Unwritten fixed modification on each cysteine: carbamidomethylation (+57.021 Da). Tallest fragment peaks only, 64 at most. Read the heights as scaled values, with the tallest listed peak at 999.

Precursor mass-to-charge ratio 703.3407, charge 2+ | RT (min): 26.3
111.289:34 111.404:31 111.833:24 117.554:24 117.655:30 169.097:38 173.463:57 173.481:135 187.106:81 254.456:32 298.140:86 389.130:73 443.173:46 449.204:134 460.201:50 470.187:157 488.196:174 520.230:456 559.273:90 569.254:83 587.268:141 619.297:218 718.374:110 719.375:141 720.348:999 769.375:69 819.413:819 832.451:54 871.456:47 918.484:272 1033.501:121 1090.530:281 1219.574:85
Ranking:
  VSEGDVVTVGQCR (99%)
Modifications: only the fixed ones; Chemical formula: C56H96N18O22S; Error: +0.1 ppm; Intensity explained: 83%; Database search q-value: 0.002; Taxon: Schizosaccharomyces japonicus; Measured neutral mass: 1404.667 Da; Residues the ladder does not order: V1-S2, G10-R13
Peaks accounted for:
b2-H2O: 169.10
b2: 187.11
b3-H2O: 298.14
int(SEGD): 389.13
a5: 460.20
b5-H2O: 470.19
b5: 488.20
y4: 520.23
a6: 559.27
b6-H2O: 569.25
b6: 587.27
y5: 619.30
y6: 720.35
b8-H2O: 769.38
y7: 819.41
y8: 918.48
y9: 1033.50
y10: 1090.53
y11: 1219.57

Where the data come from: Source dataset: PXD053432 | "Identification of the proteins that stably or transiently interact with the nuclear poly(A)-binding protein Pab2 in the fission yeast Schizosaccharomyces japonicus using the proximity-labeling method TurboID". The analysed material came from Schizosaccharomyces japonicus. Recorded for this sample: material: vegetative cells; genotype: Pab2-TurboID fusion; treatment: bait: Pab2-TurboID proximity labeling; extract: streptavidin enrichment of biotinylated proteins. Enzyme: trypsin. The instrument was Orbitrap Fusion, and the fragmentation method was HCD.